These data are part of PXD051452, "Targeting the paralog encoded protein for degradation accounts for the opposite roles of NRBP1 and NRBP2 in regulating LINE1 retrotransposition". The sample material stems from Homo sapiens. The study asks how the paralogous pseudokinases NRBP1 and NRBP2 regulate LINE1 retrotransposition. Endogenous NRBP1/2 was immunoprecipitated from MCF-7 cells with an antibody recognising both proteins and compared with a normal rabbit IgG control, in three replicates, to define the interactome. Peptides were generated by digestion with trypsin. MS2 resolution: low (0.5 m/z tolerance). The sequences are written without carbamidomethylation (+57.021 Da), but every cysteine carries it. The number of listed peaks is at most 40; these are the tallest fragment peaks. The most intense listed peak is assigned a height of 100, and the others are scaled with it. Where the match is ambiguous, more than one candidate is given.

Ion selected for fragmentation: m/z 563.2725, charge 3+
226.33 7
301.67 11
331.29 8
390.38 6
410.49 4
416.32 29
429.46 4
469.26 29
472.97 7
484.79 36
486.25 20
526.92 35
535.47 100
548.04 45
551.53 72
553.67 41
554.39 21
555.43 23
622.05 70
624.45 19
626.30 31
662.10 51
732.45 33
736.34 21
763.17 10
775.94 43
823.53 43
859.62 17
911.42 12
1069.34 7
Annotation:
mz,ion
331.29,y_3 +PSK
429.46,y_8^2
1069.34,y_10 +PD
535.47,y_10^2
732.45,y_13^2 +HEK
775.94,y_14^2 +S
416.32,b_7^2
624.45,y_6-17
622.05,b_11-18^2
763.17,b_14-17^2
Shortlist: {"HSHEKPDSENVPPSK": "99%"}
Elemental formula: C71H110N22O26; Theoretical neutral mass: 1686.7962 Da; Matched intensity: 38%; Bonds covered: 5 of 14; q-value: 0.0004; Protein: Pleckstrin homology domain-containing family A member 6 (PLEKHA6, Q9Y2H5); Residues: 174-188; Protein's organism: Homo sapiens